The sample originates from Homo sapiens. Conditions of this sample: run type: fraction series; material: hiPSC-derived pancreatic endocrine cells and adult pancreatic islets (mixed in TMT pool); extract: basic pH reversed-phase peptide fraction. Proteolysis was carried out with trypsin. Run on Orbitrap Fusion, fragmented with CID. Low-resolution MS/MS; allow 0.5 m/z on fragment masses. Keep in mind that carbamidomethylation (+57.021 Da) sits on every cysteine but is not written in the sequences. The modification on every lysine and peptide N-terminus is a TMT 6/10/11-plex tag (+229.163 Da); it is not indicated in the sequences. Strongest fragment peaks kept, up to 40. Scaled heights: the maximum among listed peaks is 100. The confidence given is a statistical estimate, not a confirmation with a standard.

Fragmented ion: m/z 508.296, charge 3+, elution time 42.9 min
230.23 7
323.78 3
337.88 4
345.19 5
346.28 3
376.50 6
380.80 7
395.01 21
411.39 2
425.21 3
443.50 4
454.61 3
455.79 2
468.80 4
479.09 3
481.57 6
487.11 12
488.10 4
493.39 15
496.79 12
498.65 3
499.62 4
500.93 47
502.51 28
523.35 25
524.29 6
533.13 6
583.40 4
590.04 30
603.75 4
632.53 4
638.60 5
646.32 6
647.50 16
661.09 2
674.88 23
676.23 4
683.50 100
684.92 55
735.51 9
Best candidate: DKFSQNIGR (prob. 99%)
Molecular formula: C61[13C]8H113N17[15N]2O19
Calculated monoisotopic mass: 1521.8669 Da
Precursor neutral mass: 1521.866 Da
Interpreted peaks: 590.04 -> y8++ or b6++, 502.51 -> parent-H2O+++, 674.88 -> b8++, 230.23 -> y4++, 337.88 -> y6++, 468.80 -> b4++, 411.39 -> y7++